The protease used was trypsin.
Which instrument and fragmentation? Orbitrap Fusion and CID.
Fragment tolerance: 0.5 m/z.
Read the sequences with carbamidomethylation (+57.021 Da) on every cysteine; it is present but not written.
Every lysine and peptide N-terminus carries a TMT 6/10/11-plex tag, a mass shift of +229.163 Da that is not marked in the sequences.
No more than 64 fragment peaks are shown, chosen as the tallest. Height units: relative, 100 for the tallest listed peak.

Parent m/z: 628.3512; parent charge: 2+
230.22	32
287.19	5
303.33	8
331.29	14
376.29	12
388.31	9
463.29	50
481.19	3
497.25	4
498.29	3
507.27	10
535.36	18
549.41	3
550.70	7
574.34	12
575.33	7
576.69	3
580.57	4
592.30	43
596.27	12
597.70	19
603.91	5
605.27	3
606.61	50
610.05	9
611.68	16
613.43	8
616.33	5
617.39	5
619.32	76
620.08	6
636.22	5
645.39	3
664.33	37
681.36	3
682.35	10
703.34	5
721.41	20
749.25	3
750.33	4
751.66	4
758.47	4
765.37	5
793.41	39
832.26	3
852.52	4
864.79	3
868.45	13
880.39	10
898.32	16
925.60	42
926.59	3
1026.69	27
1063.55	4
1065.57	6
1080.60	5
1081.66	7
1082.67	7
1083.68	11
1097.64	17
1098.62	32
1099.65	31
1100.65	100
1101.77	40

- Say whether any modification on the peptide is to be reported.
  No modifications to list.

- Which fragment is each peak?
  376.29: y1 +K | 463.29: y2 +S | 592.30: y3 +E | 721.41: y4 +E | 868.45: y5 +F | 925.60: y6 +G | 331.29: b1 +T | 388.31: b2 +G | 535.36: b3 +F | 664.33: b4 +E | 793.41: b5 +E | 880.39: b6 +S | 574.34: y3-H2O | 703.34: y4-H2O | 303.33: a1 | 507.27: a3 | 765.37: a5 | 852.52: a6 | 619.32: parent-H2O^2 | 926.59: y6 isotope

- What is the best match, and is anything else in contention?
  TGFEESK (prob. 0.90); or SAFEESK (prob. 0.05)
Another sequence also explains some of the peaks.

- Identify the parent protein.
  Serine/threonine-protein kinase ppk5 (PAPYR_9378, A0ABQ8U8J0), residues 446 to 452.

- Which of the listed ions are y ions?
  y1, y2, y3, y4, y5 and y6.

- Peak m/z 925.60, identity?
  The signal at m/z 925.60 is annotated y6: the last 6 residues (GFEESK), charge 1+.

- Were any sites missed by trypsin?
  Zero.